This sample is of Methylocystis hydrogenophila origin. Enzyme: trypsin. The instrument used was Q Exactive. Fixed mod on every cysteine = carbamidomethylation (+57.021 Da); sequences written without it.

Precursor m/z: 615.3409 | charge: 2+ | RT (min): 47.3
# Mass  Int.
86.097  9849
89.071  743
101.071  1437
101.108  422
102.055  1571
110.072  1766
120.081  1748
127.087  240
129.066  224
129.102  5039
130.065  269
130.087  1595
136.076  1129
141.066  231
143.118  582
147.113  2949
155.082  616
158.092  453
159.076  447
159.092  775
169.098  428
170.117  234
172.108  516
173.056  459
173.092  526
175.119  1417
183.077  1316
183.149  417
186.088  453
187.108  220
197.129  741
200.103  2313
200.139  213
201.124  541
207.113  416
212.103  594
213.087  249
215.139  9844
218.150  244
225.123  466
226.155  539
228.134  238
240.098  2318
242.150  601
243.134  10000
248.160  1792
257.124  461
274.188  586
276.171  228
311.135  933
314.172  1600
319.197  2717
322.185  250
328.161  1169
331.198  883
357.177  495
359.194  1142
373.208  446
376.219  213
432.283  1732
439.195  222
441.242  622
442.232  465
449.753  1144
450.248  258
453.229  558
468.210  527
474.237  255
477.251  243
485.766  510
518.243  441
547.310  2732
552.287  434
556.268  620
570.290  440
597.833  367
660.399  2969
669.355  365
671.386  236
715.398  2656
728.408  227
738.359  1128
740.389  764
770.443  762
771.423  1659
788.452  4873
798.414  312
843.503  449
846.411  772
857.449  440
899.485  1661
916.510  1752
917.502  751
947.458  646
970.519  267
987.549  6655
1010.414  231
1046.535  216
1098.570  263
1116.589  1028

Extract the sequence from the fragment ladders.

Converting the precursor at m/z 615.3409 (2+) to neutral mass gives 1228.667 Da.

The y ions, taken from the C-terminus, build up from water plus a proton (19.018):
y1 147.113: +128.095 = K
y2 248.160: +101.047 = T
y3 319.197: +71.037 = A
y4 432.283: +113.086 = L/I
y5 547.310: +115.027 = D
y6 660.399: +113.089 = L/I
y7 788.452: +128.053 = Q
y8 916.510: +128.058 = Q
y9 987.549: +71.039 = A
y10 1116.589: +129.040 = E
The last y ion falls 113.09 short of MH+, which corresponds to L/I

b ladder (N-terminus first), start = proton (1.007):
b2 243.134: +242.127 = maybe E + L/I, or K + N; order not shown
b3 314.172: +71.038 = A
b4 442.232: +128.060 = Q
b5 570.290: +128.058 = Q

The matching sequence is LEAQQIDIATK, which has a calculated mass of 1228.666 Da. The masses do not tell L from I, so that choice is not read from the ladders.

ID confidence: very high
Matched peaks: 147.11 = y1+ +K; 248.16 = y2+ +T; 319.20 = y3+ +A; 432.28 = y4+ +I; 547.31 = y5+ +D; 660.40 = y6+ +I; 788.45 = y7+ +Q; 916.51 = y8+ +Q; 987.55 = y9+ +A; 1116.59 = y10+ +E; 243.13 = b2+ +LE; 314.17 = b3+ +A; 442.23 = b4+ +Q; 570.29 = b5+ +Q; 129.10 = y1-H2O+; 130.09 = y1-NH3+; 322.19 = y6-NH3++; 770.44 = y7-H2O+; 771.42 = y7-NH3+; 899.49 = y8-NH3+; 449.75 = y8-H2O++; 450.25 = y8-NH3++; 970.52 = y9-NH3+; 485.77 = y9-NH3++; 1098.57 = y10-H2O+; 225.12 = b2-H2O+; 215.14 = a2+; 155.08 = internal AT-H2O; 172.11 = internal AQ-CO; 173.09 = internal AT; 200.10 = internal AQ; 242.15 = internal QI; 257.12 = internal QQ; 328.16 = internal AQQ; 357.18 = internal QID; 86.10 = immonium L/I; 101.07 = immonium Q; 101.11 = immonium K; 102.06 = immonium E